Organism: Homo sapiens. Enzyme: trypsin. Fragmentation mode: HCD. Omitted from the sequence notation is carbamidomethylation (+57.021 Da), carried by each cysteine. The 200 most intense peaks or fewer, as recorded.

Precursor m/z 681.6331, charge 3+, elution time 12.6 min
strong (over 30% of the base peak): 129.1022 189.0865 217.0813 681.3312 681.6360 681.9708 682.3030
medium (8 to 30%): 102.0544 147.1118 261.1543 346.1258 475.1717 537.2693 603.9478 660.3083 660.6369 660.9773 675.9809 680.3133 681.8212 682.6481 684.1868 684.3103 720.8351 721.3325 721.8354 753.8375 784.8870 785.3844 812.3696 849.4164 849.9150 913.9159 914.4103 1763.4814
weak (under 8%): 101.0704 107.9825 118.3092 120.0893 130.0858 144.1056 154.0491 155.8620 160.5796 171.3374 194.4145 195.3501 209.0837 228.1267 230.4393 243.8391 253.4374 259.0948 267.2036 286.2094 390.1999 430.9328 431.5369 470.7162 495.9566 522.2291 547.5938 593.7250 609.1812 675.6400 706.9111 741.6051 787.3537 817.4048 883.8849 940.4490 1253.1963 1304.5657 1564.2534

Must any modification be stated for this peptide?
Yes, it is modified: oxidation on M12.

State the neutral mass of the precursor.
Applying (m/z − 1.00728) × 3 yields 2041.877 Da.

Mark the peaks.
101.0704 [imm Q] | 102.0544 [imm E] | 129.1022 [y1-H2O] | 130.0858 [y1-NH3] | 147.1118 [y1] | 189.0865 [a2] | 217.0813 [b2] | 259.0948 [internal EE] | 261.1543 [y2] | 346.1258 [b3] | 390.1999 [y3] | 470.7162 [y7 2+] | 475.1717 [b4] | 537.2693 [y4] | 660.3083 [parent-CH4SO 3+] | 675.6400 [parent-H2O 3+] | 681.6360 [parent 3+] | 681.9708 [parent 3+ M+1] | 682.3030 [parent 3+ M+2] | 684.3103 [y5] | 720.8351 [y11 2+] | 721.3325 [y11 2+ M+1] | 721.8354 [y11 2+ M+2] | 753.8375 [b12 2+] | 784.8870 [y12 2+] | 785.3844 [y12 2+ M+1] | 812.3696 [y6] | 913.9159 [y14 2+] | 914.4103 [y14 2+ M+1]

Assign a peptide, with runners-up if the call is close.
{"SEEEKDQEKQQM[+15.9949]FENK": 0.99}

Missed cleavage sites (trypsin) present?
It contains 2, located after K5 and K9.

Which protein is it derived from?
STE20-like serine/threonine-protein kinase (SLK, Q9H2G2), residues 469 to 484.